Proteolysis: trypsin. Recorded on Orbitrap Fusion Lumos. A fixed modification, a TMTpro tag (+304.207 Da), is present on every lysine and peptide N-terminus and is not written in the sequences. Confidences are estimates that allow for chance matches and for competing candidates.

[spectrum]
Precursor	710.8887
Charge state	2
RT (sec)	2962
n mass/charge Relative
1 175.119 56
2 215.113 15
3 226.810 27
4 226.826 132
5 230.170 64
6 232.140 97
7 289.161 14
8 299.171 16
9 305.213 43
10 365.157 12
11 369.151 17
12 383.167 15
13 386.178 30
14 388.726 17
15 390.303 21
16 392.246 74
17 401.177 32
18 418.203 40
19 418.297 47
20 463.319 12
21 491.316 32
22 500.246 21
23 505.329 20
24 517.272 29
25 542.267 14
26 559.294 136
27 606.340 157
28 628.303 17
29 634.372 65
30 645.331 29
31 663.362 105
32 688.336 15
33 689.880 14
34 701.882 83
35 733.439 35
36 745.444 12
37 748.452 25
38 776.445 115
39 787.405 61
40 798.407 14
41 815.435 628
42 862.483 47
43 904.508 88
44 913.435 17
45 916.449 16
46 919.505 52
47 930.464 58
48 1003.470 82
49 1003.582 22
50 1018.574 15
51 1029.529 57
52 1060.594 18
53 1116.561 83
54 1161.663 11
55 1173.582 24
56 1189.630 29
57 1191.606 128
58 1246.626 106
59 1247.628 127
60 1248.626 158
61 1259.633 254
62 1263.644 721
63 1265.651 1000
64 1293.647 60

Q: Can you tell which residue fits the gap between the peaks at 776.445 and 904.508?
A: It works out to 128.063, which fits glutamine (Q) (residue mass 128.059).

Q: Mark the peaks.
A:
| m/z | ion |
|---|---|
| 175.119 | y1 +R |
| 232.140 | y2 +G |
| 418.203 | y4 +GE |
| 517.272 | y5 +V |
| 645.331 | y6 +Q |
| 815.435 | y8 +GI |
| 930.464 | y9 +D |
| 1029.529 | y10 +V |
| 392.246 | b1 +S |
| 491.316 | b2 +V |
| 606.340 | b3 +D |
| 663.362 | b4 +G |
| 776.445 | b5 +I |
| 904.508 | b6 +Q |
| 1060.594 | b8 +VG |
| 1189.630 | b9 +E |
| 215.113 | y2-NH3 |
| 401.177 | y4-NH3 |
| 500.246 | y5-NH3 |
| 628.303 | y6-NH3 |
| 798.407 | y8-NH3 |
| 913.435 | y9-NH3 |
| 463.319 | a2 |
| 748.452 | a5 |
| 701.882 | prec-H2O^2+ |
| 299.171 | int. GIQ |
| 305.213 | whole tag |

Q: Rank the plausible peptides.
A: SVDGIQVGEGR
Certainty: confident

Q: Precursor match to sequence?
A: The error is -1.0 ppm, given a calculated m/z of 710.8894.

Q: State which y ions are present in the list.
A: y1, y2, y4, y5, y6, y8, y9 and y10.

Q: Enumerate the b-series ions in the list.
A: b1, b2, b3, b4, b5, b6, b8 and b9.